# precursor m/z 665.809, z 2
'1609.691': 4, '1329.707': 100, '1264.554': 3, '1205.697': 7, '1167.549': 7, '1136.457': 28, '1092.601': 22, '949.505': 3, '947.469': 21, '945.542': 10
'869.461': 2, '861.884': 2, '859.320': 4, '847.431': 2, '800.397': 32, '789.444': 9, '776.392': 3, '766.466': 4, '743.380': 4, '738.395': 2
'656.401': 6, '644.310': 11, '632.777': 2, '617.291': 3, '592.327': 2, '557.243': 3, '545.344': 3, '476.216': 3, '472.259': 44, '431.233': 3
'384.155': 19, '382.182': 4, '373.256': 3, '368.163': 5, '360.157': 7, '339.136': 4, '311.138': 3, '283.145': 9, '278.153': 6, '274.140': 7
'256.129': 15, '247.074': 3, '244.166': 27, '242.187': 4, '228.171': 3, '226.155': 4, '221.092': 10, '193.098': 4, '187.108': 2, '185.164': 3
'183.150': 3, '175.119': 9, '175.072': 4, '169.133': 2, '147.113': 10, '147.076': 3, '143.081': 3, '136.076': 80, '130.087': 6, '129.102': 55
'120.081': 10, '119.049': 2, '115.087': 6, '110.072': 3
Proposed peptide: YGYFGVGDPMPK
Probability correct: 99%
Chemical formula: C63H87N13O17S; Matched intensity: 52%; Cleavages seen: 9 of 11; Source protein: Uncharacterized protein (LOC100845393, I1ICZ4); Organism: Brachypodium distachyon; Measured neutral mass: 1329.603 Da
Identified fragments: 147.113 y1+, 244.166 y2+, 472.259 y4+, 644.310 y6+, 743.380 y7+, 800.397 y8+, 947.469 y9+, 1167.549 y11+, 221.092 b2+, 384.155 b3+, 129.102 y1-H2O+, 130.087 y1-NH3+, 226.155 y2-H2O+, 193.098 a2+, 283.145 internal YF-CO, 311.138 internal YF, 368.163 internal GYF, 120.081 imm(F), 136.076 imm(Y)

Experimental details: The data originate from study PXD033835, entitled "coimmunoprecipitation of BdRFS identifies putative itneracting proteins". The analysed material came from Brachypodium distachyon. Sample details: material: leaf; health: healthy; extract: co-immunoprecipitation eluate, in-gel trypsin digest. Protease for the digest: trypsin. The mass spectrometer used for acquisition was Q Exactive HF. The peak lists were processed by MaxQuant, which moves fragments of known charge to their 1+ m/z.